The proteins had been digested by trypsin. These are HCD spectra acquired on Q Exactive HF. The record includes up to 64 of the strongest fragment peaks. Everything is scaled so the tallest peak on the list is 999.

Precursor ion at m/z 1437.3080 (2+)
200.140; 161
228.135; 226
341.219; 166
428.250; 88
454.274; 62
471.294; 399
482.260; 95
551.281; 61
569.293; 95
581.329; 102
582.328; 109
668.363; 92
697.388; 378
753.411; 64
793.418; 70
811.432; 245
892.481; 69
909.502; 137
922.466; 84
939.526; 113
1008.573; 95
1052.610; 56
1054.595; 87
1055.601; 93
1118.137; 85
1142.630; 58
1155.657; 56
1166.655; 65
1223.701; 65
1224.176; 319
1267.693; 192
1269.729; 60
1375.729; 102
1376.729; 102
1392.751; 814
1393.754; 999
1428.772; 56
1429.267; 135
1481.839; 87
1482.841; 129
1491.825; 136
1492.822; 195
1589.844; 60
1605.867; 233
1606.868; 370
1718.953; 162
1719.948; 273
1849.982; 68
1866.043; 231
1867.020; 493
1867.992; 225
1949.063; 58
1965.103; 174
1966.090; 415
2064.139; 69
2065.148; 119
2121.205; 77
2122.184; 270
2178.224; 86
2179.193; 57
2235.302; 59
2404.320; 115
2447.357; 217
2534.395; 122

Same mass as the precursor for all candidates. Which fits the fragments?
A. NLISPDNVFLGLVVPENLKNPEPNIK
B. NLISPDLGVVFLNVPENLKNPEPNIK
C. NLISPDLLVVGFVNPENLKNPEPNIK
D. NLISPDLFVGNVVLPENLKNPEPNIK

B

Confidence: 90%
Fragment assignments:
m/z 200.14: a2
m/z 228.14: b2
m/z 341.22: b3
m/z 428.25: b4
m/z 454.27: y4-NH3
m/z 471.29: y4
m/z 482.26: int. PDLGV
m/z 551.28: int. PEPNI
m/z 581.33: int. PDLGVV
m/z 582.33: y5-H2O
m/z 697.39: y6
m/z 753.41: b7
m/z 793.42: b8-NH3
m/z 811.43: y7
m/z 892.48: b9-NH3
m/z 909.50: b9
m/z 939.53: y8
m/z 1008.57: b10
m/z 1052.61: y9
m/z 1155.66: b11
m/z 1166.66: y10
m/z 1375.73: y12-NH3
m/z 1376.73: y12-NH3 isotope
m/z 1392.75: y12
m/z 1393.75: y12 isotope
m/z 1428.77: precursor-NH3++
m/z 1429.27: precursor-NH3++ isotope
m/z 1481.84: b14
m/z 1482.84: b14 isotope
m/z 1491.83: y13
m/z 1492.82: y13 isotope
m/z 1605.87: y14
m/z 1606.87: y14 isotope
m/z 1718.95: y15
m/z 1719.95: y15 isotope
m/z 1866.04: y16
m/z 1965.10: y17
m/z 2064.14: y18
m/z 2065.15: y18 isotope
m/z 2121.21: y19